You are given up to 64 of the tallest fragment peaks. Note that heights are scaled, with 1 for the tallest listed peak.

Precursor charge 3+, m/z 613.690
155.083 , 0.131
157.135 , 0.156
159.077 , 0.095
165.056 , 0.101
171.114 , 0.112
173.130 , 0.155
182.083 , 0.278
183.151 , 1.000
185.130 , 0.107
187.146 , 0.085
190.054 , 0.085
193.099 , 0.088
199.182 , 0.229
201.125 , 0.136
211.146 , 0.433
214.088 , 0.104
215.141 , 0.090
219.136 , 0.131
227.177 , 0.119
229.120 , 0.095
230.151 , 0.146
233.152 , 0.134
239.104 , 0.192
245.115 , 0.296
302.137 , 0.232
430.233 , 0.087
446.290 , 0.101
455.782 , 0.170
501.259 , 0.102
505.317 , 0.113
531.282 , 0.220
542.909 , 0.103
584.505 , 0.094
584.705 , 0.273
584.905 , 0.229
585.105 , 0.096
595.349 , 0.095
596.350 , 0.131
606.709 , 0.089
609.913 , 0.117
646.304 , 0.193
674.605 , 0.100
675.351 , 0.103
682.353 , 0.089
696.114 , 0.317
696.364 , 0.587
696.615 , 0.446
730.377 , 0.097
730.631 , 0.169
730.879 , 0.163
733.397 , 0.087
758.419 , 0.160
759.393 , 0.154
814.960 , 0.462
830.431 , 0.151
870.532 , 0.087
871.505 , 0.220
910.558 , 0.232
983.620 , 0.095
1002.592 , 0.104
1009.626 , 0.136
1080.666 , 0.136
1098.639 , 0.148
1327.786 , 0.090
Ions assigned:
mz,ion
183.151,a2
211.146,b2
245.115,y2
302.137,y3
430.233,y4
455.782,b8++
505.317,b9++
531.282,y5
646.304,y6
758.419,y14++
759.393,y7
814.960,y15++
830.431,y8
871.505,y16++
910.558,b8
1009.626,b9
1080.666,b10
Leading candidate: PILYRPVAVALDTKGPE (confidence 0.99)
Intensity explained: 39%
Bond coverage: 11 of 16
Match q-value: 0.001
Protein: Pyruvate kinase PKM (PKM, P14618)
Species: Homo sapiens
Measured neutral mass: 1838.048 Da
Order not shown by the fragments: Y4-A8, P16-E17

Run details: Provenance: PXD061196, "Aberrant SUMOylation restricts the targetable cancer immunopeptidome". The biological source of the sample is Homo sapiens. Recorded for this sample: strain: Karpas-1106P; material: cells (cell line); health: primary mediastinal large B-cell lymphoma; extract: HLA class-I bound peptides (W6/32 immunopurification). Protease digestion: not performed. Instrument and fragmentation method: Q Exactive, HCD.